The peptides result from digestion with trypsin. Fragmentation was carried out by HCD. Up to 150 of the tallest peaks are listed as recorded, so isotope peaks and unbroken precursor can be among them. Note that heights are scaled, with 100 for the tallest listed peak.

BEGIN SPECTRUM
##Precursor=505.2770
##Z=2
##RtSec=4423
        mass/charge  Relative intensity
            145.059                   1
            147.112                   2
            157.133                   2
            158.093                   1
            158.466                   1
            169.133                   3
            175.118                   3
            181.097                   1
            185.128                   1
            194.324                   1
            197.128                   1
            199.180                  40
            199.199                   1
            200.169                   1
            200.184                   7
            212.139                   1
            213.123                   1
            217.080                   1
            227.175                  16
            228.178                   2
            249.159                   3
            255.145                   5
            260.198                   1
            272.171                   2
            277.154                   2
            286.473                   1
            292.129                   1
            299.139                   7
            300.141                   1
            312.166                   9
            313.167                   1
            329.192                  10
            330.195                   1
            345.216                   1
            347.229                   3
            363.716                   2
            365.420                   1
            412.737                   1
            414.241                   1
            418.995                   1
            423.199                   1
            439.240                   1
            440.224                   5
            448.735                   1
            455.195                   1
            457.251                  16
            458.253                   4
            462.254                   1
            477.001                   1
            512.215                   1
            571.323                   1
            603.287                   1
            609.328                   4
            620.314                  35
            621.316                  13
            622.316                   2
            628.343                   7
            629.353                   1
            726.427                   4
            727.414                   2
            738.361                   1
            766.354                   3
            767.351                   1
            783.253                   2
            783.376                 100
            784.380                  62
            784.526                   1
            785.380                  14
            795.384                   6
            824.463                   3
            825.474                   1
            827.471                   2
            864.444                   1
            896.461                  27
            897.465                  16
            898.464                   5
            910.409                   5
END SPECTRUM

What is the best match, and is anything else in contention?
ILYYQGPR
Confidence: secure, 99%
Could also be: none in contention

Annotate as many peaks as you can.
[(175.118, "y(1)"), (272.171, "y(2)"), (329.192, "y(3)"), (457.251, "y(4)"), (620.314, "y(5)"), (783.376, "y(6)"), (896.461, "y(7)"), (448.735, "y(7)++"), (227.175, "b(2)"), (158.093, "y(1)-NH3"), (255.145, "y(2)-NH3"), (312.166, "y(3)-NH3"), (439.240, "y(4)-H2O"), (440.224, "y(4)-NH3"), (603.287, "y(5)-NH3"), (766.354, "y(6)-NH3"), (199.180, "a(2)"), (249.159, "internal-LY-CO"), (277.154, "internal-LY"), (292.129, "internal-YQ"), (512.215, "internal-YYQG"), (200.184, "a(2) M+1"), (228.178, "b(2) M+1"), (313.167, "y(3)-NH3 M+1"), (330.195, "y(3) M+1"), (458.253, "y(4) M+1"), (621.316, "y(5) M+1"), (622.316, "y(5) M+2"), (767.351, "y(6)-NH3 M+1"), (784.380, "y(6) M+1"), (785.380, "y(6) M+2"), (897.465, "y(7) M+1"), (898.464, "y(7) M+2")]

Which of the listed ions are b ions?
b2.

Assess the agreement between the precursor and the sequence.
Using the theoretical m/z of 505.2769, one obtains an error of +0.2 ppm.